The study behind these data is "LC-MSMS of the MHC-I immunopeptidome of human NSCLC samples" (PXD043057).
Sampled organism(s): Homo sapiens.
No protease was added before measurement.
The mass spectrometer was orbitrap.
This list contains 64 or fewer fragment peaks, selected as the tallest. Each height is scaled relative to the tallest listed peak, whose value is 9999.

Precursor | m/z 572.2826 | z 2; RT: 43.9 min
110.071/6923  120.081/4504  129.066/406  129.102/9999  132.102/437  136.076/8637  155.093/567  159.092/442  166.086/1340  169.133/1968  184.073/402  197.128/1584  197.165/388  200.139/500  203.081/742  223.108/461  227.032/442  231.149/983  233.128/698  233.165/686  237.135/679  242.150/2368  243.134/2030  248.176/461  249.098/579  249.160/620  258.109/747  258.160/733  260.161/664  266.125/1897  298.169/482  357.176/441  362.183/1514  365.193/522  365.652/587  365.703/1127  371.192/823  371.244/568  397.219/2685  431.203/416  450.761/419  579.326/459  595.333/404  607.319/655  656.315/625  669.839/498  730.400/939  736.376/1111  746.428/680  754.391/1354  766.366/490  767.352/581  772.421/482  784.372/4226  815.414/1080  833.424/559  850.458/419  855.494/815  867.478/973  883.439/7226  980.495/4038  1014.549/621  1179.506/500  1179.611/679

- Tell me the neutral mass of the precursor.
  1142.551 Da, found by subtracting 1.00728 from the m/z and multiplying the difference by 2.

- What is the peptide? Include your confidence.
  YPVQRNYGF, almost certain, 98%

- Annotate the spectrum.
  136.076 Imm-Y | 883.439 y7 | 120.081 Imm-F | 784.372 y6 | 980.495 y8 | 166.086 y1 | 233.128 a2 | 656.315 y5 | 767.352 y6-17 | 223.108 y2 | 595.333 internal PVQRN

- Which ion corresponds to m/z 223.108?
  That's y2 at m/z 223.108, in other words the last 2 residues (GF), charge 1+.

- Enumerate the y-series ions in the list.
  y1, y2, y5, y6, y7 and y8.

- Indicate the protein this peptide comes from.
  Myosin phosphatase Rho-interacting protein (MPRIP, Q6WCQ1), residues 444 to 452.

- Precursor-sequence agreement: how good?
  m/z (calc) = 572.2827; error = -0.2 ppm.